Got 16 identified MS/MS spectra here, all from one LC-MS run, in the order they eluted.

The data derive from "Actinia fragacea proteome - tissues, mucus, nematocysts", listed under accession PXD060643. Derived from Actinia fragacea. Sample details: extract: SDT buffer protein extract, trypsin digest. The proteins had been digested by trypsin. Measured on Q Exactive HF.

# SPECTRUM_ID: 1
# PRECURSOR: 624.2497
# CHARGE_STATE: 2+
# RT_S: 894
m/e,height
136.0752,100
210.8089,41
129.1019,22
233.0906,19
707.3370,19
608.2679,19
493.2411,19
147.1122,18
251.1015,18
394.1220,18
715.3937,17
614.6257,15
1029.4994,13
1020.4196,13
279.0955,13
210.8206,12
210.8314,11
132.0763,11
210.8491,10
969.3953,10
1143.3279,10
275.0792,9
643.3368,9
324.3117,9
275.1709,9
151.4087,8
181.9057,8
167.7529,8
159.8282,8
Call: YDDM(ox)VDAM(ox)QK
Reliability: 99%
Molecular formula: C50H78N12O21S2 | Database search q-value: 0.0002 | Source protein: 14-3-3-like protein 2 (LOC116301142, A0A6P8IGQ7)
Peak assignments:
y1-H2O 129.1019
Imm-Y 136.0752
y1 147.1122
a2 251.1015
y2 275.1709
b2 279.0955
b3 394.1220
y4 493.2411
y5 608.2679
y6-CH4SO 643.3368
y6 707.3370
y8 969.3953
y9-CH4SO 1020.4196

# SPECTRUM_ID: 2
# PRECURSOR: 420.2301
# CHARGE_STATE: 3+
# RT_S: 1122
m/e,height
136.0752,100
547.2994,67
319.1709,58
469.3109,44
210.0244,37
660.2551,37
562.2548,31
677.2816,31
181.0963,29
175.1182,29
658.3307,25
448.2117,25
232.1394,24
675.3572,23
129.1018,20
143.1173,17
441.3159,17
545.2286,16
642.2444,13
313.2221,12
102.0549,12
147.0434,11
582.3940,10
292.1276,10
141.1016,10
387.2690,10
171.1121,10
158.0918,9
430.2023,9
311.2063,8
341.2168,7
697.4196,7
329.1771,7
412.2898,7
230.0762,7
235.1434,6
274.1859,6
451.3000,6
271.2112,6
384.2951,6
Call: KIAVGIDNESGR
Reliability: 99%
Molecular formula: C52H91N17O19 | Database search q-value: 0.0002 | Source protein: DELTA-actitoxin-Afr1e (A0A515MEM9)
Peak assignments:
Imm-E 102.0549
AV-CO internal 143.1173
y1-NH3 158.0918
AV internal 171.1121
y1 175.1182
DN internal 230.0762
y2 232.1394
b3 313.2221
y3 319.1709
IAVG internal 341.2168
a4 384.2951
b4 412.2898
y4-H2O 430.2023
a5 441.3159
y4 448.2117
b5-H2O 451.3000
b5 469.3109
y5-NH3 545.2286
y5 562.2548
b6 582.3940
y6-NH3 660.2551
y6 677.2816
b7 697.4196

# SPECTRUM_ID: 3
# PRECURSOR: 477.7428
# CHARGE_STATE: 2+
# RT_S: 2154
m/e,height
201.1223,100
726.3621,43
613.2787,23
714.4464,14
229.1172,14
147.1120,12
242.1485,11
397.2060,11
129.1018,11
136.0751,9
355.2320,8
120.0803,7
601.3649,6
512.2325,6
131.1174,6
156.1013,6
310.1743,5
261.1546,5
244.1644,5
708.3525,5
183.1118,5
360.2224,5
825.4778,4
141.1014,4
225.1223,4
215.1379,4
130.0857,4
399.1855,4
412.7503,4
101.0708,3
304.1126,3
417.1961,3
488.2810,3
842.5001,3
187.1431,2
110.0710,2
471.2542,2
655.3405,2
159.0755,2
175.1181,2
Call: DILTDSYK
Reliability: 99%
Molecular formula: C42H67N9O16 | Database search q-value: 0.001 | Source protein: Translationally-controlled tumor protein homolog (LOC116291963, A0A6P8HQX1)
Peak assignments:
y1-H2O 129.1018
y1-NH3 130.0857
Imm-Y 136.0751
y1 147.1120
LT-CO internal 187.1431
a2 201.1223
LT internal 215.1379
b2 229.1172
TDS internal 304.1126
y2 310.1743
y3 397.2060
LTDS internal 417.1961
y4 512.2325
y5 613.2787
y6-H2O 708.3525
y6 726.3621

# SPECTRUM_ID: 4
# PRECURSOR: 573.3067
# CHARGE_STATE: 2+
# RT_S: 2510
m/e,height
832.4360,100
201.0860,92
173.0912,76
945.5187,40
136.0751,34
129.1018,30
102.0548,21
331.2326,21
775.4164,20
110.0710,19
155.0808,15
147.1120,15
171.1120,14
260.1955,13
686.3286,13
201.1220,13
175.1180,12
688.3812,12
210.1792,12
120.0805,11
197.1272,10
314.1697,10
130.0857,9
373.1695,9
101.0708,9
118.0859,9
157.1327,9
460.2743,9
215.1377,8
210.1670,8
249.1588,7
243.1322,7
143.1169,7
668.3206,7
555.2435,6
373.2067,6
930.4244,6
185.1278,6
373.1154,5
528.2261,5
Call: AEIGSDLEALK
Reliability: 99%
Molecular formula: C49H84N12O19 | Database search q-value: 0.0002 | Source protein: Cytochrome c oxidase subunit 4 isoform 1, mitochondrial-like (LOC116297861, A0A6P8I3G1)
Peak assignments:
Imm-E 102.0548
y1-H2O 129.1018
y1-NH3 130.0857
IG-CO internal 143.1169
y1 147.1120
AL-CO internal 157.1327
IG internal 171.1120
a2 173.0912
AL internal 185.1278
b2 201.0860
EI-CO internal 215.1377
EI internal 243.1322
y2 260.1955
b3 314.1697
y3 331.2326
IGSD internal 373.1695
y4 460.2743
b6-H2O 555.2435
b7-H2O 668.3206
b7 686.3286
y6 688.3812
y7 775.4164
y8 832.4360
y9 945.5187

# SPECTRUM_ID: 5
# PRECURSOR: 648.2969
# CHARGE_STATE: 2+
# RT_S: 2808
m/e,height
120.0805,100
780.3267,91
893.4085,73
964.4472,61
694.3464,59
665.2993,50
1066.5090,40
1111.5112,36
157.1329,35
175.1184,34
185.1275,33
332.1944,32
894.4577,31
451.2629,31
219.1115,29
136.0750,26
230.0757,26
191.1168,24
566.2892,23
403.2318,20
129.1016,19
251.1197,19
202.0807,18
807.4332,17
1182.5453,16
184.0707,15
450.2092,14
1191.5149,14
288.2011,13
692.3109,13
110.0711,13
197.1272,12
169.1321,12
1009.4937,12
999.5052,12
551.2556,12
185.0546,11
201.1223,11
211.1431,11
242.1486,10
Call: NDGDSIQDYLR
Reliability: 99%
Molecular formula: C53H82N16O22 | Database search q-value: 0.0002 | Source protein: Glutaredoxin-like (LOC116298463, A0A6P8I2Q2)
Peak assignments:
Imm-Y 136.0750
y1 175.1184
a2 202.0807
b2 230.0757
y2 288.2011
y3 451.2629
y4 566.2892
y5 694.3464
y6 807.4332
y7 894.4577
y8 1009.4937
y9 1066.5090

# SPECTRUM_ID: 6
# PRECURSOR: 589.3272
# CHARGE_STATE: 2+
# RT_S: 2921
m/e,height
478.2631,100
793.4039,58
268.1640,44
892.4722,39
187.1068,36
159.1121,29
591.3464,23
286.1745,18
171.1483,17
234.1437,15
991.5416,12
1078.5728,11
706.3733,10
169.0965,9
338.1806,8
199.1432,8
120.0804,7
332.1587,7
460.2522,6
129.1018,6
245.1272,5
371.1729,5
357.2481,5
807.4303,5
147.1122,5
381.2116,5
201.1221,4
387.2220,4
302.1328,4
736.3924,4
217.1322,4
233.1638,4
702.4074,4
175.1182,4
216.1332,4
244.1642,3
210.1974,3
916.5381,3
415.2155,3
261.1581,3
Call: VSVVSDIPFSK
Reliability: 99%
Molecular formula: C54H88N12O17 | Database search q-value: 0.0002 | Source protein: Large ribosomal subunit protein eL22 (LOC116301760, A0A6P8IIW2)
Peak assignments:
Imm-F 120.0804
y1-H2O 129.1018
y1 147.1122
a2 159.1121
b2-H2O 169.0965
VV-CO internal 171.1483
b2 187.1068
VV internal 199.1432
y2-H2O 216.1332
PF-CO internal 217.1322
y2 234.1437
PF internal 245.1272
b3-H2O 268.1640
b3 286.1745
VSD internal 302.1328
PFS internal 332.1587
y3 381.2116
VSDI internal 415.2155
y4-H2O 460.2522
y4 478.2631
y5 591.3464
y6 706.3733
y7 793.4039
y8 892.4722
y9 991.5416
y10 1078.5728

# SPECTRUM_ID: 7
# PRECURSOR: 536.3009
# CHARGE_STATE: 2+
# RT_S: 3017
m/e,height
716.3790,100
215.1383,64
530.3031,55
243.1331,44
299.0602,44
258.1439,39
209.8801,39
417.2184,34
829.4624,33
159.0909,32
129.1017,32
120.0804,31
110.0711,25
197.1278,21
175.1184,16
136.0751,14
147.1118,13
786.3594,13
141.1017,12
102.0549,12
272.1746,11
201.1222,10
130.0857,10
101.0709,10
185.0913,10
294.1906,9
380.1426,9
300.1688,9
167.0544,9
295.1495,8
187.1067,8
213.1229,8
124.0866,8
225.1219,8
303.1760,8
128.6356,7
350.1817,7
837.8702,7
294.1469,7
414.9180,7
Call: ELIWLNQR
Reliability: 99%
Molecular formula: C49H78N14O13 | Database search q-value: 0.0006 | Source protein: Nesprin-1-like (LOC116308019, A0A6P8J3K3)
Peak assignments:
Imm-Q 101.0709
a1 102.0549
Imm-W 159.0909
y1 175.1184
a2 215.1383
b2-H2O 225.1219
b2 243.1331
IW-CO internal 272.1746
IW internal 300.1688
y2 303.1760
y5-NH3 2+ 350.1817
y3 417.2184
y4 530.3031
y5 716.3790
y6 829.4624

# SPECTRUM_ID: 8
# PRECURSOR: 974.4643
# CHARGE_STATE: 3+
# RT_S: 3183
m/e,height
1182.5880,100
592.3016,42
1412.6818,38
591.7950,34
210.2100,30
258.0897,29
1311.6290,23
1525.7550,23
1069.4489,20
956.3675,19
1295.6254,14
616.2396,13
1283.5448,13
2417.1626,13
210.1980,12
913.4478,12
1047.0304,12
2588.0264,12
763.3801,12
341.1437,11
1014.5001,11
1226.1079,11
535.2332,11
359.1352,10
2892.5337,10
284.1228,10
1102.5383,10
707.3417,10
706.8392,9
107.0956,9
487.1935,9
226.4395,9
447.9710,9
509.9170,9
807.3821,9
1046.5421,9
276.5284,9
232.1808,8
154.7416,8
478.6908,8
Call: VDPC(cam)TQEGPGEIIITEPATGHVLC(cam)EAK
Reliability: 90%
Molecular formula: C124H201N33O44S2 | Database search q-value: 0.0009 | Source protein: 4-trimethylaminobutyraldehyde dehydrogenase-like (LOC116300320, A0A6P8IE98)
Peak assignments:
PC(cam) internal 258.0897
EGP internal 284.1228
EGPG internal 341.1437
PC(cam)T internal 359.1352
PC(cam)TQ internal 487.1935
y11 2+ 591.7950
y11 2+ iso1 592.3016
y13 2+ 706.8392
y13 2+ iso1 707.3417
y14 2+ 763.3801
y8 913.4478
y9 1014.5001
y20 2+ 1046.5421
y21-NH3 2+ 1102.5383
y11 1182.5880
b12 1283.5448
y12 1311.6290
y13 1412.6818
y14 1525.7550

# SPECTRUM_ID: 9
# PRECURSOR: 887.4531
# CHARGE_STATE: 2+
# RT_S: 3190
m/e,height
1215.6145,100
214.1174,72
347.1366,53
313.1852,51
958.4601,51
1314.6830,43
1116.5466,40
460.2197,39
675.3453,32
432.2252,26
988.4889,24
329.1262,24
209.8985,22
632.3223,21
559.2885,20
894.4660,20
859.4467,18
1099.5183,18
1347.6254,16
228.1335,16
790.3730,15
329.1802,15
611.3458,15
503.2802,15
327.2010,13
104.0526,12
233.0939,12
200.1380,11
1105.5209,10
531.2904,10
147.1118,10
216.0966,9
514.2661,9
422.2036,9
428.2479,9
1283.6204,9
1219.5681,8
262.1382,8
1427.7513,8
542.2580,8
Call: MTNLVVQENIEQLDK
Reliability: 99%
Molecular formula: C75H128N20O27S | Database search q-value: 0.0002 | Source protein: Reticulocalbin-3 (LOC116295890, A0A6P8HTJ0)
Peak assignments:
Imm-M 104.0526
y1 147.1118
NL-CO internal 200.1380
TN internal 216.0966
NL internal 228.1335
b2 233.0939
y2 262.1382
NLV internal 327.2010
b3-H2O 329.1262
TNL internal 329.1802
b3 347.1366
TNLV internal 428.2479
a4 432.2252
b4 460.2197
y4 503.2802
a5 531.2904
b5-NH3 542.2580
b5 559.2885
y5 632.3223
y7 859.4467
y8 988.4889
y9-NH3 1099.5183
y9 1116.5466
y10 1215.6145
y11 1314.6830

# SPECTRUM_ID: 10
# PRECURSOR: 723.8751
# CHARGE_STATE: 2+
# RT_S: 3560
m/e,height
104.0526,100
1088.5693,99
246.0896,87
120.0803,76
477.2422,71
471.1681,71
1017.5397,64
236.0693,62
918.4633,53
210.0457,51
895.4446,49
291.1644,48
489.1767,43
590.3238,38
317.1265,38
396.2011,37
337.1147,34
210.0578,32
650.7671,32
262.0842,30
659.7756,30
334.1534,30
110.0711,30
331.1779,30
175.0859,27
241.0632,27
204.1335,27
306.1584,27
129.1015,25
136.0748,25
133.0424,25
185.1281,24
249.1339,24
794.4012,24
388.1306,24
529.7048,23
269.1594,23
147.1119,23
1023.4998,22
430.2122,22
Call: GGMIAVDNVLWSGK
Reliability: 99%
Molecular formula: C64H103N17O19S | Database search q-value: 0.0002 | Source protein: Probable caffeoyl-CoA O-methyltransferase 1 (LOC116287643, A0A6P8H3R2)
Peak assignments:
Imm-M 104.0526
y1-H2O 129.1015
y1 147.1119
y2 204.1335
b3 246.0896
y3 291.1644
b5 430.2122
y4 477.2422
y5 590.3238
y8 918.4633
y9 1017.5397
y10 1088.5693

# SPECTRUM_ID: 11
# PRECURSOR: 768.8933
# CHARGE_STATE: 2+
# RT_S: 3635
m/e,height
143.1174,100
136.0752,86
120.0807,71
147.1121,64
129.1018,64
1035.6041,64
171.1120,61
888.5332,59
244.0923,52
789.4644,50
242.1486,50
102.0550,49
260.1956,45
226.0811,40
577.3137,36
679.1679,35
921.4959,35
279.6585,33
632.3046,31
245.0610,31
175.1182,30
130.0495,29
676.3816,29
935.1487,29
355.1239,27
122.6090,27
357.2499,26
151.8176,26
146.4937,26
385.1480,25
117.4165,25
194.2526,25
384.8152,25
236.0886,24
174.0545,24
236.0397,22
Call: GGEEEFVLVTTDLK
Reliability: 99%
Molecular formula: C68H109N15O25 | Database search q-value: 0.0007 | Source protein: PC3-like endoprotease variant B (LOC116288300, A0A6P8H3J8)
Peak assignments:
Imm-E 102.0550
Imm-F 120.0807
y1-H2O 129.1018
y1 147.1121
b3-H2O 226.0811
b3 244.0923
y2 260.1956
b4-H2O 355.1239
y5 577.3137
y6 676.3816
y7 789.4644
y8 888.5332
y9 1035.6041

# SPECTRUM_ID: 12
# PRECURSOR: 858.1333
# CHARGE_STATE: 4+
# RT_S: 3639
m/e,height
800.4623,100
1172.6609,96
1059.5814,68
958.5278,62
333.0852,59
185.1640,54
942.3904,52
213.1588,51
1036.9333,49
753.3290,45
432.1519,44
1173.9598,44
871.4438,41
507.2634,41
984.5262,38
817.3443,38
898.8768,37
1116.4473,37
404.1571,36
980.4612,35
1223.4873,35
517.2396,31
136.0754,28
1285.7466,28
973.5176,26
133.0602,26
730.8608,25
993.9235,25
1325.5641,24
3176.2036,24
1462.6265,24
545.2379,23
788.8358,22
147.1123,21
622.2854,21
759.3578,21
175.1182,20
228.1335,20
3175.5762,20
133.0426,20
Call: LVSLSEQNLVDC(cam)STSYGNHGC(cam)QGGLMDNAFR
Reliability: 99%
Molecular formula: C141H221N43O51S3 | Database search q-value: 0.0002
Peak assignments:
Imm-C(cam) 133.0426
Imm-Y 136.0754
y1 175.1182
a2 185.1640
b2 213.1588
NL internal 228.1335
MDNA internal 432.1519
y4 507.2634
y15 3+ 545.2379
y5 622.2854
y6 753.3290
y14 2+ 788.8358
y15 2+ 817.3443
b8 871.4438
y16 2+ 898.8768
y17 2+ 942.3904
y9 980.4612
b9 984.5262
y20 2+ 1116.4473
y21 2+ 1173.9598
y22 2+ 1223.4873
y12 1325.5641
y13 1462.6265

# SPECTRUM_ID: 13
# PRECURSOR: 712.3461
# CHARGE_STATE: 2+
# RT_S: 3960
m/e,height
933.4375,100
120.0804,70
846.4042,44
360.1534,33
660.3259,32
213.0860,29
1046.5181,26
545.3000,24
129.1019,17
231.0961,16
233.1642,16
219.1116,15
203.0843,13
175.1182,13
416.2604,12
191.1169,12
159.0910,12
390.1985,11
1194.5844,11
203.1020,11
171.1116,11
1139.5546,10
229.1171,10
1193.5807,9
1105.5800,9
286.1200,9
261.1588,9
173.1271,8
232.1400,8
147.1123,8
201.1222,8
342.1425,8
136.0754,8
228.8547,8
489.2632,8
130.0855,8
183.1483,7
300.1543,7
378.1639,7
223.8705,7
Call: ETFLSWDEALGR
Reliability: 99%
Molecular formula: C64H94N16O21 | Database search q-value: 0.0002 | Source protein: Biliverdin reductase A-like (LOC116290024, A0A6P8HCP8)
Peak assignments:
Imm-F 120.0804
Imm-W 159.0910
LG internal 171.1116
LS-CO internal 173.1271
y1 175.1182
LS internal 201.1222
a2 203.1020
b2-H2O 213.0860
b2 231.0961
y2 232.1400
FL-CO internal 233.1642
FL internal 261.1588
b3-H2O 360.1534
b3 378.1639
y4 416.2604
y5 545.3000
y6 660.3259
y7 846.4042
y8 933.4375
y9 1046.5181
y10 1193.5807
y10 iso1 1194.5844

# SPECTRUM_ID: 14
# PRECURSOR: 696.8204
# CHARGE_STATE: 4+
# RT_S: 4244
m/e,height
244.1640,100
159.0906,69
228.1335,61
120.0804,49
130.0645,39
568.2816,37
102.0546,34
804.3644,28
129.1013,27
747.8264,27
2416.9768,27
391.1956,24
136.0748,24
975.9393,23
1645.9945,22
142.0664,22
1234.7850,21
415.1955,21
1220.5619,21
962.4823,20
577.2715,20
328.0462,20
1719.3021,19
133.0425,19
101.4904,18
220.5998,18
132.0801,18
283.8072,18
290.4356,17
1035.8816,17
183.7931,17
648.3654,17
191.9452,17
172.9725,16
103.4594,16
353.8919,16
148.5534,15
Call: LNYWLDWGEIC(cam)NEENAEEFKPK
Reliability: 90%
Molecular formula: C126H178N30O40S | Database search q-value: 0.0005 | Source protein: Failed axon connections homolog (LOC116292858, A0A6P8HM51)
Peak assignments:
Imm-E 102.0546
Imm-F 120.0804
y1-H2O 129.1013
Imm-C(cam) 133.0425
Imm-Y 136.0748
Imm-W 159.0906
b2 228.1335
y2 244.1640
b3 391.1956
WLD internal 415.1955
b4 577.2715
y5 648.3654
y12 2+ 747.8264
y13 2+ 804.3644
y8 962.4823
y10 1220.5619

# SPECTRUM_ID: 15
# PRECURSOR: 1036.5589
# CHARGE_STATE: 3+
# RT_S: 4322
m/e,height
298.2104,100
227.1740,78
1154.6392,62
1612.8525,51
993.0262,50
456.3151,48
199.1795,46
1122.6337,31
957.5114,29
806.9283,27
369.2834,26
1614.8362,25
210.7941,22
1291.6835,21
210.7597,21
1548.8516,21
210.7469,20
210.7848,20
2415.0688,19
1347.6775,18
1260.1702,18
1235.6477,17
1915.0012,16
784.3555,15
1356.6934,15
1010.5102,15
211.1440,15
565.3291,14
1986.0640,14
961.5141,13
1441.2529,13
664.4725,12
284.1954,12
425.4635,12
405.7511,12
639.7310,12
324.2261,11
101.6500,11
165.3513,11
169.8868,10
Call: ILAVENC(cam)PLIASTLPNEDKEALLM(ox)PIVK
Reliability: 90%
Molecular formula: C138H235N33O43S2 | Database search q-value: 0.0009 | Source protein: Serine/threonine-protein phosphatase 2A 65 kDa regulatory subunit A alpha isoform-like (LOC116298252, A0A6P8IC47)
Peak assignments:
a2 199.1795
PL internal 211.1440
b2 227.1740
LAV internal 284.1954
b3 298.2104
PLI internal 324.2261
y4 456.3151
y14 2+ 806.9283
y17 2+ 957.5114
y18 2+ 993.0262
y21-CH4SO 2+ 1122.6337
y21 2+ 1154.6392
y23 2+ 1291.6835
y24-NH3 2+ 1347.6775
y26 2+ 1441.2529
y14-CH4SO 1548.8516
y14 1612.8525

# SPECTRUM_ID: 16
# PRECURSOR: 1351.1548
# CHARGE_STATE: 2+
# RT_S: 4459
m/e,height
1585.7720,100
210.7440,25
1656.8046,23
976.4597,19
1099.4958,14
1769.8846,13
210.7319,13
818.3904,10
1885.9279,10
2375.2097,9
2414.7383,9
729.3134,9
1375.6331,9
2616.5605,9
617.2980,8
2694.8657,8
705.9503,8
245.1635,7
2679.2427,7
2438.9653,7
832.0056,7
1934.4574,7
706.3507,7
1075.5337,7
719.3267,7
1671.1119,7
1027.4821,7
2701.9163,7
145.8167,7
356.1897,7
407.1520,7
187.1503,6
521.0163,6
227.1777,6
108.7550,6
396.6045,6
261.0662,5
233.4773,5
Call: NLQNFEADLAPIGNEVSAVQEEASR
Reliability: 90%
Molecular formula: C114H181N33O43 | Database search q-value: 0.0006 | Source protein: Spectrin beta chain (LOC116290061, A0A6P8HCV3)
Peak assignments:
b3 356.1897
b5 617.2980
y6 719.3267
b6-NH3 729.3134
y7 818.3904
y9 976.4597
b9-H2O 1027.4821
y10 1075.5337
b10-NH3 1099.4958
y13 1375.6331
y15 1585.7720
y16 1656.8046
y17 1769.8846